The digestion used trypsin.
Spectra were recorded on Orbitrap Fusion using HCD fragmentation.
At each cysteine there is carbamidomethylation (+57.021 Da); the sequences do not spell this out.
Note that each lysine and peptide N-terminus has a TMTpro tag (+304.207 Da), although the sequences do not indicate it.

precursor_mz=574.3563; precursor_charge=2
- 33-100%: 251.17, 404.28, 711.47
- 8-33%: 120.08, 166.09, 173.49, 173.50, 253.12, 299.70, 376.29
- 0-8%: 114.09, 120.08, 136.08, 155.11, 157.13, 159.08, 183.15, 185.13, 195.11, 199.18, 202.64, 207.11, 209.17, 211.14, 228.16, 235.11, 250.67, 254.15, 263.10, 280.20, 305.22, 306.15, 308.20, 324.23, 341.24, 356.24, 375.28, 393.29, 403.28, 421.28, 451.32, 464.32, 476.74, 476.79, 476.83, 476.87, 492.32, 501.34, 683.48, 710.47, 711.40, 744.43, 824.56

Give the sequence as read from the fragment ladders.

Neutral precursor mass: 1146.698 Da, from m/z 574.3563 at charge 2+.

y series, C-terminal end first, starting from the mass of water plus a proton (19.018):
y1 166.09: +147.07 = F
y2 253.12: +87.03 = S
y(n) 744.43: +491.31 = an unread stretch
Delta mass, final y ion to intact peptide (MH+): 403.28 = V with the terminal +304.21

b ladder, read from the N-terminal end, beginning with a proton (1.007):
b1 404.28: +403.27 = V with the terminal +304.21
b2 501.34: +97.06 = P
b4 711.47: +210.13 = a mass that would fit L/I + P
b5 824.56: +113.09 = L/I
Step from the final b ion to the whole peptide (MH+ - H2O): 305.13 = an unread stretch

Across the two ladders, b 824.56 to the complement of y 253.12: 71.03 = A

Reading, N- to C-terminus: VP[gap 210.13]LASF (unresolved stretches are given as masses). L = Leu or Ile.

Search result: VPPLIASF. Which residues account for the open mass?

210.13 Da is PL, whose residues add up to 210.137.
The whole peptide comes to 1146.697 Da, against 1146.698 measured.

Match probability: 0.99
Labelled peaks: imm F at 120.08; int(IA-CO) at 157.13; int(AS) at 159.08; y1+ at 166.09; int(PL-CO) at 183.15; int(IA) at 185.13; int(PP) at 195.11; int(PL) at 211.14; y2-H2O+ at 235.11; y2+ at 253.12; intact tag at 305.22; y3-H2O+ at 306.15; int(PPL) at 308.20; int(PLI) at 324.23; a1+ at 376.29; b1+ at 404.28; int(PPLI) at 421.28; int(PPLIA) at 492.32; b2+ at 501.34; a4+ at 683.48; b4+ at 711.47; y7+ at 744.43; b5+ at 824.56